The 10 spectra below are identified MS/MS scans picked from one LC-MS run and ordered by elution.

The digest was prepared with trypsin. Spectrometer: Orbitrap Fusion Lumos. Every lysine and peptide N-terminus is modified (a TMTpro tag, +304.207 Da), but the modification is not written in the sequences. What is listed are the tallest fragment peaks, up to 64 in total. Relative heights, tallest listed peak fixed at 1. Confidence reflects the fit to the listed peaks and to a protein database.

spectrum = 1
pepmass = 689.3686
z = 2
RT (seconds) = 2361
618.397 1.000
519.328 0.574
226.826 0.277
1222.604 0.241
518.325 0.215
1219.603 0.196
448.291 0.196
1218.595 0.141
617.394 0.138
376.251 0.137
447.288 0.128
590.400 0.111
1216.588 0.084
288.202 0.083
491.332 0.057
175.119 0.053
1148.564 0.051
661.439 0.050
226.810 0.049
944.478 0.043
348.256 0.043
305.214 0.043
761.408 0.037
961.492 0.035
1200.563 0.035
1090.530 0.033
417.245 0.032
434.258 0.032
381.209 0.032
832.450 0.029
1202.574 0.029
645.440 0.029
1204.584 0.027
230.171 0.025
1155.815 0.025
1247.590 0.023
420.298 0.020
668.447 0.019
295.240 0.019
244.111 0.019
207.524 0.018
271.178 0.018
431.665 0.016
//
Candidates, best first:
1) EQQAAEELR 90%
Elemental formula: C51[13C]7H97N15[15N]2O21; Error: +0.4 ppm; Residues whose order the peaks leave open: Q2-A4
Peak assignments: 175.119 is y1, 271.178 is y2-NH3, 288.202 is y2, 305.214 is intact tag, 417.245 is y3, 434.258 is b1, 761.408 is b4, 832.450 is b5, 944.478 is y8, 961.492 is b6, 1090.530 is b7

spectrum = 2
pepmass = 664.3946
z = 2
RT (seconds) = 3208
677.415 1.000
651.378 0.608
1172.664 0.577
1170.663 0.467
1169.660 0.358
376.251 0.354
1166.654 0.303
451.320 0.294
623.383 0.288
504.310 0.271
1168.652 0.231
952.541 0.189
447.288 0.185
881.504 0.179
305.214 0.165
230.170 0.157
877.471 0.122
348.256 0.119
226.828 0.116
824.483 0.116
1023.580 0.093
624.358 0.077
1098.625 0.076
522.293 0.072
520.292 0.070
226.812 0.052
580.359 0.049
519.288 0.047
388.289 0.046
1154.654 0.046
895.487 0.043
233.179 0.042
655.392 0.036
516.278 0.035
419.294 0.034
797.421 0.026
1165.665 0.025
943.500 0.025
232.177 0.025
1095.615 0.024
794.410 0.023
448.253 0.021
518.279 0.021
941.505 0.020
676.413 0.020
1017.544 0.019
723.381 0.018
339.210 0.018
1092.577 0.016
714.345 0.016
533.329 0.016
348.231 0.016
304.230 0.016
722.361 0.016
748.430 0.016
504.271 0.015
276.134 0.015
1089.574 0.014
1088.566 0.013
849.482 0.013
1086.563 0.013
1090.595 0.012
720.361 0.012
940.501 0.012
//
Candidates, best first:
1) AAGFPEK 99%
Elemental formula: C49[13C]14H100N10[15N]4O16; Error: -3.5 ppm; Residues whose order the peaks leave open: none
Peak assignments: 276.134 is internal AGF, 305.214 is intact tag, 348.256 is a1, 376.251 is b1, 419.294 is a2, 447.288 is b2, 451.320 is y1, 504.310 is b3, 580.359 is y2, 623.383 is a4, 651.378 is b4, 655.392 is prec-H2O++, 677.415 is y3, 748.430 is b5, 824.483 is y4, 849.482 is a6, 877.471 is b6, 881.504 is y5, 952.541 is y6

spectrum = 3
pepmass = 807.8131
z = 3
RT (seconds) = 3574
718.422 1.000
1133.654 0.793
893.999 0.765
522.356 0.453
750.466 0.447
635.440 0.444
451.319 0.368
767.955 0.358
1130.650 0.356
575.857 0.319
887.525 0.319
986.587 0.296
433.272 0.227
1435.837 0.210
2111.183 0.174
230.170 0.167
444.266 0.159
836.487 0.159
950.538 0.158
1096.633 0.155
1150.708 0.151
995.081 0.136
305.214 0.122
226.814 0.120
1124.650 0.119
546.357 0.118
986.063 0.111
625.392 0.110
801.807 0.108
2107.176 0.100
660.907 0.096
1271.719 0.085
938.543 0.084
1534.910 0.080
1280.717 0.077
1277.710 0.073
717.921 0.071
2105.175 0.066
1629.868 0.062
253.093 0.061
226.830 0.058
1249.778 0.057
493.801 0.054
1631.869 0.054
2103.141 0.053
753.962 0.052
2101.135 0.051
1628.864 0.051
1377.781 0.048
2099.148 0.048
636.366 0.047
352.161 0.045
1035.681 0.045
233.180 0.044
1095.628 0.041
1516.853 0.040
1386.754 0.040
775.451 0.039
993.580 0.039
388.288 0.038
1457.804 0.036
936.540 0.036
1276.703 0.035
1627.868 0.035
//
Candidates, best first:
1) QLGKDVADVHDIAK 99%
Elemental formula: C89[13C]21H184N22[15N]6O31; Error: -1.4 ppm; Residues whose order the peaks leave open: G3-K4
Peak assignments: 253.093 is internal HD, 305.214 is intact tag, 352.161 is internal DVH, 433.272 is b1, 444.266 is y5++, 451.319 is y1, 493.801 is y6++, 522.356 is y2, 546.357 is b2, 575.857 is b5++, 625.392 is b6++, 635.440 is y3, 636.366 is y9++, 660.907 is b7++, 718.422 is b8++, 750.466 is y4, 767.955 is b9++, 801.807 is prec-H2O+++, 836.487 is b10++, 887.525 is y5, 893.999 is b11++, 938.543 is y12++, 950.538 is b12++, 986.063 is b13++, 986.587 is y6, 995.081 is y13++, 1035.681 is b4, 1150.708 is b5, 1249.778 is b6, 1271.719 is y9, 1386.754 is y10, 1435.837 is b8, 1534.910 is b9

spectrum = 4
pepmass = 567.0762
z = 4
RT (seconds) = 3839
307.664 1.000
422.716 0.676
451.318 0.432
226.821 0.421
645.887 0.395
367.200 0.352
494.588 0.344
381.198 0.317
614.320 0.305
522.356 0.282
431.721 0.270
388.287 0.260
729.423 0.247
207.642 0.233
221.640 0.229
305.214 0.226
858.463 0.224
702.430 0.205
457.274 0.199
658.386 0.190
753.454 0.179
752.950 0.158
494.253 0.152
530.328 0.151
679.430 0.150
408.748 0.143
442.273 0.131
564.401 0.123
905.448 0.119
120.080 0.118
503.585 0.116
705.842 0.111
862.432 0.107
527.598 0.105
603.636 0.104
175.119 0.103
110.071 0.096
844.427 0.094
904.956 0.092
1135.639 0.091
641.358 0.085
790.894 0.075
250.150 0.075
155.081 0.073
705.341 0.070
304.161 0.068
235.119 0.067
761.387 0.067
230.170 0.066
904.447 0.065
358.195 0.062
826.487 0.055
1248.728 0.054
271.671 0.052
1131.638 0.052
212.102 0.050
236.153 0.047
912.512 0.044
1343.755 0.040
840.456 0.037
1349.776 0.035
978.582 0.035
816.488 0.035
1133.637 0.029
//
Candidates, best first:
1) HGDFTIKEAQLLER 99%
Elemental formula: C89[13C]14H167N23[15N]4O29; Error: -0.8 ppm; Residues whose order the peaks leave open: none
Peak assignments: 110.071 is H immonium, 120.080 is F immonium, 175.119 is y1, 221.640 is b1++, 250.150 is b2++, 304.161 is y2, 305.214 is intact tag, 307.664 is b3++, 381.198 is b4++, 422.716 is b5-H2O++, 431.721 is b5++, 442.273 is b1, 530.328 is y4, 614.320 is b3, 641.358 is y5-NH3, 645.887 is y8++, 658.386 is y5, 702.430 is y9++, 729.423 is y6, 752.950 is y10++, 753.454 is y10++ iso1, 761.387 is b4, 826.487 is y11++, 840.456 is y7-H2O, 844.427 is b5-H2O, 858.463 is y7, 862.432 is b5, 912.512 is y13++

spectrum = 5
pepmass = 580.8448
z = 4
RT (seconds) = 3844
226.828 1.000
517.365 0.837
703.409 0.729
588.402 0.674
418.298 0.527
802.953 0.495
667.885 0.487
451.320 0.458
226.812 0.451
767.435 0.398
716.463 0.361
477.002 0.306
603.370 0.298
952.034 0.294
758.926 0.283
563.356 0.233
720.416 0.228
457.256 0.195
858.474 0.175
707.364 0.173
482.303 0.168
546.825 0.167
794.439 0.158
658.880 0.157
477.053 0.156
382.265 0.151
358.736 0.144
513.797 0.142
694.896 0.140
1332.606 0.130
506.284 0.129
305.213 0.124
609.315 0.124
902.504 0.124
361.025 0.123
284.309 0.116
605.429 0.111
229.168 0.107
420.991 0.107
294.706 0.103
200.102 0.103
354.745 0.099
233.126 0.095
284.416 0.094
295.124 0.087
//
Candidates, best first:
1) IVAQAQAEIEAERKR 99%
Elemental formula: C88[13C]14H176N26[15N]4O30; Error: -0.8 ppm; Residues whose order the peaks leave open: A11-E12, R13-R15
Peak assignments: 200.102 is internal AQ, 305.213 is intact tag, 382.265 is y3++, 418.298 is b1, 482.303 is y5++, 517.365 is b2, 546.825 is y6++, 588.402 is b3, 603.370 is y7++, 658.880 is y8-H2O++, 667.885 is y8++, 694.896 is y9-NH3++, 703.409 is y9++, 716.463 is b4, 758.926 is y10-NH3++, 767.435 is y10++, 794.439 is y11-NH3++, 802.953 is y11++, 858.474 is y12-NH3++, 902.504 is y13++, 952.034 is y14++

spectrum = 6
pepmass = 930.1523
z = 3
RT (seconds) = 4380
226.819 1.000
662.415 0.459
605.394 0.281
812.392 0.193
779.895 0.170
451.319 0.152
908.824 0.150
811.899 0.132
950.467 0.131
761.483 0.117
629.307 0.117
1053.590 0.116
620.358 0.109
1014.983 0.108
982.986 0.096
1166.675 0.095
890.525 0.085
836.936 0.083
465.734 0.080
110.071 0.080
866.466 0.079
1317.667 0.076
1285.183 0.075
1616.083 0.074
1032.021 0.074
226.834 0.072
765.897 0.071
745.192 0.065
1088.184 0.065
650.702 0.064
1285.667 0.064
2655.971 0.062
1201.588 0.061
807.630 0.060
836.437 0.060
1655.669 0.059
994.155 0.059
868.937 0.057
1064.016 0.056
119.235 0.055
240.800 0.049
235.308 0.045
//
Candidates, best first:
1) SVEYM(ox)AAQGVEHLYEVGPGK 90%
Elemental formula: C112[13C]14H196N26[15N]4O38S; Error: -1.7 ppm; Residues whose order the peaks leave open: S1-E3, Y4-H12, P18-G19
Peak assignments: 110.071 is H immonium, 451.319 is y1, 605.394 is y3, 620.358 is b3, 662.415 is y4, 761.483 is y5, 811.899 is b12++, 890.525 is y6, 908.824 is prec-CH4SO+++, 1053.590 is y7, 1064.016 is b16++, 1166.675 is y8

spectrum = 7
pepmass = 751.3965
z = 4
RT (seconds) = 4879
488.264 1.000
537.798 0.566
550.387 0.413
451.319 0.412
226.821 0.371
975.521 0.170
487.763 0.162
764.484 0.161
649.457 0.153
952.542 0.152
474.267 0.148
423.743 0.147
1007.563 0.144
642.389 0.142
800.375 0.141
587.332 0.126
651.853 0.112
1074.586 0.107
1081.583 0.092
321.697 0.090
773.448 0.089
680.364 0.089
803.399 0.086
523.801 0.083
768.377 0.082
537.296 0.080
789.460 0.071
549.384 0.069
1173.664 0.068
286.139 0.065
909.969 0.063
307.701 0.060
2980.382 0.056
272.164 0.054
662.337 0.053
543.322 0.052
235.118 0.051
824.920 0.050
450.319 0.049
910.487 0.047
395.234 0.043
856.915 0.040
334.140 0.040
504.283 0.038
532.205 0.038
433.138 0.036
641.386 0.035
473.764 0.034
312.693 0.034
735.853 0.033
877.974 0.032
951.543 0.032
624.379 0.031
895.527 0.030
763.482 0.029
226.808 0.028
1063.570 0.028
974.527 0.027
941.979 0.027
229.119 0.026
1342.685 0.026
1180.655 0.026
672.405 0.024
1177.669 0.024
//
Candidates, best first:
1) ERPGVM(ox)FADM(ox)ELIGIPHTIVLGDR 90%
Elemental formula: C126[13C]7H217N33[15N]2O39S2; Error: -4.0 ppm; Residues whose order the peaks leave open: E1-D9, P16-H17, I19-R24
Peak assignments: 504.283 is y9++, 662.337 is b9++, 672.405 is y6, 735.853 is b10++, 773.448 is y7, 800.375 is b11++, 856.915 is b12++, 941.979 is b14++, 1007.563 is y9, 1177.669 is y11
Probably mixed in: HTVFGEVVEGMDVVK, 3+, precursor 752.08. Ions: 451.319 is y1, 543.322 is b2, 550.387 is y2, 642.389 is b3, 649.457 is y3, 764.484 is y4, 789.460 is b4, 895.527 is y5, 952.542 is y6, 975.521 is b6, 1074.586 is b7, 1081.583 is y7, 1180.655 is y8

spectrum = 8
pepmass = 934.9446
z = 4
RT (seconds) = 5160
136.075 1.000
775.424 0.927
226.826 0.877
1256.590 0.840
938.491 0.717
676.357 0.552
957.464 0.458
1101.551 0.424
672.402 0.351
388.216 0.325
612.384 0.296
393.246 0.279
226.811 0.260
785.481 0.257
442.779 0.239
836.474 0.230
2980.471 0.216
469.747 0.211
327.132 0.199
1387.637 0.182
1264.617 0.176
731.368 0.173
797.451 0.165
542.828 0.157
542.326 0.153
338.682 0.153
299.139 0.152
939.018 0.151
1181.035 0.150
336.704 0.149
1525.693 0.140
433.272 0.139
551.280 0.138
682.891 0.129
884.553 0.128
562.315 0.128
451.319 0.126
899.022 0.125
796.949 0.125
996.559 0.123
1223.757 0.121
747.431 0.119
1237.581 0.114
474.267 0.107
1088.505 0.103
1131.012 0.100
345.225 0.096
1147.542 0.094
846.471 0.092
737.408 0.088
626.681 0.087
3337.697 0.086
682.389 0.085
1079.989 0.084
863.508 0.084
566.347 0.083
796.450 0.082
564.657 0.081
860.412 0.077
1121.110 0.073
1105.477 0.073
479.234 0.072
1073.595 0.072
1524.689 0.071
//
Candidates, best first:
1) QENVYYYITTLNENYHMPAMPEGAEEGIR 99%
Elemental formula: C159[13C]7H247N39[15N]2O53S2; Error: -0.5 ppm; Residues whose order the peaks leave open: I8-Y15, P18-A19, G23-E25, G27-R29
Peak assignments: 136.075 is Y immonium, 299.139 is internal YY-CO, 327.132 is internal YY, 345.225 is y3, 433.272 is b1, 474.267 is y4, 479.234 is y9++, 562.315 is b2, 676.357 is b3, 731.368 is y7, 747.431 is a4, 775.424 is b4, 860.412 is y8, 938.491 is b5, 957.464 is y9, 1088.505 is y10, 1101.551 is b6, 1256.590 is y12, 1264.617 is b7, 1387.637 is y13, 1524.689 is y14

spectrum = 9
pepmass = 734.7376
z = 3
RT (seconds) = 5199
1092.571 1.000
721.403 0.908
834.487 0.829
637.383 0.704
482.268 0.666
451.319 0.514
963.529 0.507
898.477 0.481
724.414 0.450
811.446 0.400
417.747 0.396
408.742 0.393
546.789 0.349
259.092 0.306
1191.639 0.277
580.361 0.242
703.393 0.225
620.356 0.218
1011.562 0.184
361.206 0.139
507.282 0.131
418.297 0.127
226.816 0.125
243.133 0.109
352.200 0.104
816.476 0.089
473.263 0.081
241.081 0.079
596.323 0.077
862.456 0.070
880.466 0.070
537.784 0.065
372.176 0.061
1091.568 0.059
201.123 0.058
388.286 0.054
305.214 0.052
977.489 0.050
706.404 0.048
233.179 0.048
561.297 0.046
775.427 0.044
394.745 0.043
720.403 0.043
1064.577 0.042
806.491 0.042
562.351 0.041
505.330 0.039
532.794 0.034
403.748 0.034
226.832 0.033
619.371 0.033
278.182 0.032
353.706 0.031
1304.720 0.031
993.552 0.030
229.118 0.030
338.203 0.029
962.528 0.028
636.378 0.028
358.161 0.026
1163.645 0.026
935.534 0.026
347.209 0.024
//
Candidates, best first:
1) LHLSEEVLSTLDGISRE 90%
Elemental formula: C89[13C]7H161N23[15N]2O33; Error: +2.1 ppm; Residues whose order the peaks leave open: L3-E6, V7-L8, S9-D12, G13-E17
Peak assignments: 278.182 is b2++, 305.214 is intact tag, 418.297 is b1, 507.282 is b6++, 561.297 is y5, 977.489 is y9

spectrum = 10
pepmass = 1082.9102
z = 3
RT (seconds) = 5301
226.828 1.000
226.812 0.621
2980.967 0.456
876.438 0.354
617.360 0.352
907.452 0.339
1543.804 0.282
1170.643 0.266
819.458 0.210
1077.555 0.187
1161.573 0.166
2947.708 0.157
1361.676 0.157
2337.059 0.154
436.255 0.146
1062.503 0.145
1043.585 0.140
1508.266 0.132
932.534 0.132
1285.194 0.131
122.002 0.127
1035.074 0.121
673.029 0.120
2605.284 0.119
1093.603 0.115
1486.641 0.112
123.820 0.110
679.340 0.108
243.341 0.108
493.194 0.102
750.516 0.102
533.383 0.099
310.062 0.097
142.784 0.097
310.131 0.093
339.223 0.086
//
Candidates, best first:
1) MNELDGIKQFTTVVADSGDIESIR 90%
Elemental formula: C128[13C]14H234N32[15N]4O47S; Error: -0.3 ppm; Residues whose order the peaks leave open: N2-E3, L4-D5, G6-I7, K8-Q9, F10-T11, T12-V13, A15-D16, S17-D19, I20-R24
Peak assignments: 436.255 is b1, 617.360 is y5, 679.340 is b3, 819.458 is b9++, 876.438 is y8, 907.452 is b5, 1035.074 is b13-NH3++, 1043.585 is b13++, 1062.503 is y10, 1077.555 is b7, 1161.573 is y11, 1170.643 is y19++, 1361.676 is y13